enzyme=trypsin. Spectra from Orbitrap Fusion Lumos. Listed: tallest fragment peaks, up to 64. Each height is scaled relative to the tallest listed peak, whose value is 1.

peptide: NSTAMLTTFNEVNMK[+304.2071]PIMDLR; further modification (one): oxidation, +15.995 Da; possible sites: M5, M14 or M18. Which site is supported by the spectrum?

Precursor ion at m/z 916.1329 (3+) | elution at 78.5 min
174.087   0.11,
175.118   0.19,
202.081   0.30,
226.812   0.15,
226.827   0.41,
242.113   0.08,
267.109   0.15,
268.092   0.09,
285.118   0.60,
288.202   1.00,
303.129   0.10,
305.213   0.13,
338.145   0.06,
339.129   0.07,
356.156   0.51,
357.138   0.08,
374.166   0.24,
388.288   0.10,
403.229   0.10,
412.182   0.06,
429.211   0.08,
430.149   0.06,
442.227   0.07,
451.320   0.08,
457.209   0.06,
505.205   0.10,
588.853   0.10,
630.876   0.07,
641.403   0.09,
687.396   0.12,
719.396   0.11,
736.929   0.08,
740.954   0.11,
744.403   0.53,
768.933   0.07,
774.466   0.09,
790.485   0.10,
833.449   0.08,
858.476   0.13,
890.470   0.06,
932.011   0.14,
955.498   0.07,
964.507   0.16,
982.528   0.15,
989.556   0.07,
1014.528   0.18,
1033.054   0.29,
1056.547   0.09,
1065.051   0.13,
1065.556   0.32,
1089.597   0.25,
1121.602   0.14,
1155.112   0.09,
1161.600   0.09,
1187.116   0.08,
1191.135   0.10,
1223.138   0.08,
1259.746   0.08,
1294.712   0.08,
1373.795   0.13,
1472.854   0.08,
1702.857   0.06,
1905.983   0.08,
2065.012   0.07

The site is M14, and the peptide is written NSTAMLTTFNEVNM[+15.9949]K[+304.2071]PIMDLR. M14, not M18, is consistent with y7++ at 588.853 and y6 at 744.403. The site that agrees with y14++ at 1014.528, y15++ at 1065.051 and y16++ at 1121.602 is M14 and not M5.

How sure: 0.99
Marked peaks: 174.09 a2, 175.12 y1, 202.08 b2, 285.12 b3-H2O, 288.20 y2, 303.13 b3, 305.21 cleaved tag, 356.16 b4-H2O, 357.14 b4-NH3, 374.17 b4, 403.23 y3, 457.21 int(PIMD), 505.21 b5, 588.85 y7++, 687.40 y9-CH4SO++, 719.40 y9++, 736.93 y10-CH4SO++, 744.40 y6, 768.93 y10++, 790.49 int(M[+15.9949]K[+304.2071]PI), 833.45 y11++, 858.48 y12-CH4SO++, 890.47 y12++, 955.50 y13-NH3++, 982.53 y14-CH4SO++, 1014.53 y14++, 1033.05 y15-CH4SO++, 1056.55 y15-NH3++, 1065.05 y15++, 1065.56 y15++ 13C, 1089.60 y16-CH4SO++, 1121.60 y16++, 1155.11 y17-CH4SO++, 1187.12 y17++, 1259.75 y8-CH4SO, 1472.85 y10-CH4SO